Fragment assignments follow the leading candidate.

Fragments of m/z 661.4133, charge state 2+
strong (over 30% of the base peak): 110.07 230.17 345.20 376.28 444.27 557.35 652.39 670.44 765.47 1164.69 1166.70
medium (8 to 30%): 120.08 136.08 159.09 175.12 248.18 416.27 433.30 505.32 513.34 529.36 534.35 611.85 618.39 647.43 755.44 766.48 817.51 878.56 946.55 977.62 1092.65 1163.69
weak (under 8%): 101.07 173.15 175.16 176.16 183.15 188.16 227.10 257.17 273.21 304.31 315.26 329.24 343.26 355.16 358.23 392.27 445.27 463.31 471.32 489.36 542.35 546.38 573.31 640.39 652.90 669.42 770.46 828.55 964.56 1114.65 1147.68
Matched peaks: 376.28 (y1), 505.32 (y2), 652.39 (y3), 765.47 (y4), 878.56 (y5), 977.62 (y6), 345.20 (b1), 444.27 (b2), 557.35 (b3), 670.44 (b4), 817.51 (b5), 946.55 (b6), 416.27 (a2), 529.36 (a3), 652.90 (prec-NH3++), 120.08 (immonium F), 230.17 (tag ion)
Rank 1: (+229.16)-DVILFEK(+229.16) (0.99)
Modified residues: a TMT 6/10/11-plex tag on the N-terminus and a TMT 6/10/11-plex tag on K7
Formula: C57[13C]8H106N10[15N]2O16
Calculated mass: 1320.8059 Da
Precursor mass error: +4.7 ppm
Explained intensity: 57%
Protein: Plasminogen (Plg, Q01177)
Location: 90-96
Precursor neutral mass: 1320.812 Da

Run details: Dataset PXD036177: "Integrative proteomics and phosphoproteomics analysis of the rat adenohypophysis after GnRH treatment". Source species: Rattus norvegicus. Conditions of this sample: material: adenohypophysis; multiplexed conditions: negative control and GnRH (gonadorelin) treated. Proteolytic enzyme: trypsin. The peptide ions were fragmented by HCD; the mass spectrometer was Q Exactive HF.